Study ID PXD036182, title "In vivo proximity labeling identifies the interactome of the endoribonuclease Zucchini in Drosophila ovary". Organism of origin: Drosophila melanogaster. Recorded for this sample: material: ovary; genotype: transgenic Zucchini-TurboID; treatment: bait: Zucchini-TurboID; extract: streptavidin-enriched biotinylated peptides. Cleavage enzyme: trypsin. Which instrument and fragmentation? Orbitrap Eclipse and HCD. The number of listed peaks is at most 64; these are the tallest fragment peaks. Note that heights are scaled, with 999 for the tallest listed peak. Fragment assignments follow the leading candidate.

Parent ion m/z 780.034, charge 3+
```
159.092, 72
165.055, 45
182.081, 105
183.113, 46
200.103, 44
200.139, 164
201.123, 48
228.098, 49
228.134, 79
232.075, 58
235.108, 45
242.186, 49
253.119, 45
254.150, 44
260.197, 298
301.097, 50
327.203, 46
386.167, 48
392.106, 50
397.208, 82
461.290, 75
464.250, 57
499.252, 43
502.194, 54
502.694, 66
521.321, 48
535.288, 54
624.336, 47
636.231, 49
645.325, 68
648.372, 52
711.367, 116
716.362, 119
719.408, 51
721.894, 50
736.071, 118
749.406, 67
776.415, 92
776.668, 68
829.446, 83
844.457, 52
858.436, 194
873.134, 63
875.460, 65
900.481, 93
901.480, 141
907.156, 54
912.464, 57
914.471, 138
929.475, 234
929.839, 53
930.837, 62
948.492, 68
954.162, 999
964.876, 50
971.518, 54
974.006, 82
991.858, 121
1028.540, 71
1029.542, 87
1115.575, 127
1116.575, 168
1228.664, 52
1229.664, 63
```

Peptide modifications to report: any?
Yes. To be listed: carbamidomethylation on C2 and carbamidomethylation on C3.

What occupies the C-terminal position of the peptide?
Lysine [K].

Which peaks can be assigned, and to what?
397.208 y3 +SYK; 624.336 y5 +NL; 711.367 y6 +S; 858.436 y7 +F; 929.475 y8 +A; 1028.540 y9 +V; 1115.575 y10 +S; 1228.664 y11 +I; 974.006 y18^2+; 232.075 b2 +AC[Carbamidomethyl]; 392.106 b3 +C[Carbamidomethyl]; 636.231 b5 +ML; 1029.542 y9 isotope; 1116.575 y10 isotope; 1229.664 y11 isotope

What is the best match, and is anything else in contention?
AC[Carbamidomethyl]C[Carbamidomethyl]MLSNTTAISVAFSNLSYK
Reliability: 99%

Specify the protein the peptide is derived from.
Tubulin alpha-4 chain (alphaTub67C, P06606), residues 385 to 405.

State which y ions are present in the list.
y3, y5, y6, y7, y8, y9, y10, y11 and y18.

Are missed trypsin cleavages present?
None.